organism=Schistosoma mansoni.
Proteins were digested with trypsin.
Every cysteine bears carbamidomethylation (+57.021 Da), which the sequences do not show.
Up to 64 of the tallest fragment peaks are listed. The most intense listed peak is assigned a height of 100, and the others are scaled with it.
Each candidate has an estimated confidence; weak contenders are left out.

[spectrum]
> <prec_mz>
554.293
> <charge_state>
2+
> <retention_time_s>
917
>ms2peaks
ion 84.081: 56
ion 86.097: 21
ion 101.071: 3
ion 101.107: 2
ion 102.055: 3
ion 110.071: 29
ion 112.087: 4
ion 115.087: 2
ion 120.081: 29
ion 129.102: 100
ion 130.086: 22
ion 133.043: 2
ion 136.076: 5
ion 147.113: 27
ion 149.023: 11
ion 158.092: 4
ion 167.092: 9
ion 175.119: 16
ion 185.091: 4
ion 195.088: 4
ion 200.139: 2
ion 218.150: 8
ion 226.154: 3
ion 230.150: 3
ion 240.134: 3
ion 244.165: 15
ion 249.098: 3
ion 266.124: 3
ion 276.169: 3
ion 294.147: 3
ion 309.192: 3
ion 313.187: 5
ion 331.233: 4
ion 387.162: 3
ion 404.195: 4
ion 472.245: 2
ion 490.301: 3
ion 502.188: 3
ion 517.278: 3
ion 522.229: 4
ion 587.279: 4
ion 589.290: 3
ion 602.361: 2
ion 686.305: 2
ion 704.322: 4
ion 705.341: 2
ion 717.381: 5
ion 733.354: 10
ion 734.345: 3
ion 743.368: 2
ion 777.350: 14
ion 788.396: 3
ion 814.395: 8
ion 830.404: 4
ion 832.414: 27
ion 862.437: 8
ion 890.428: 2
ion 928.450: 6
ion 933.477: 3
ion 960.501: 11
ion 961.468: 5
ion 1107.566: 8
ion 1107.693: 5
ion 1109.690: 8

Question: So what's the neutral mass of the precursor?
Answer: In daltons, 1106.571, from (m/z − 1.00728) × 2.

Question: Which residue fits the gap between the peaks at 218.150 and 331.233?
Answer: It works out to 113.083, which fits leucine or isoleucine (L/I) (residue mass 113.084).

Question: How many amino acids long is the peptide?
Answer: Its length is 9 residues.

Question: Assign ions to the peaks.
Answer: 84.081 is immonium K-NH3, 86.097 is immonium L/I, 101.107 is immonium K, 112.087 is immonium R-NH3, 120.081 is immonium F, 129.102 is y1-H2O, 130.086 is y1-NH3, 147.113 is y1, 200.139 is y2-H2O, 218.150 is y2, 276.169 is b2, 331.233 is y3, 387.162 is internal-DDR, 472.245 is y8-NH3++, 502.188 is internal-DDRD, 602.361 is y5, 717.381 is y6, 777.350 is b6, 814.395 is y7-H2O, 832.414 is y7, 862.437 is a7, 890.428 is b7, 933.477 is a8, 960.501 is y8, 961.468 is b8

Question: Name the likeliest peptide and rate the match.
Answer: FKDDRDIAK [99%]

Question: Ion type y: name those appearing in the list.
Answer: y1, y2, y3, y5, y6, y7 and y8.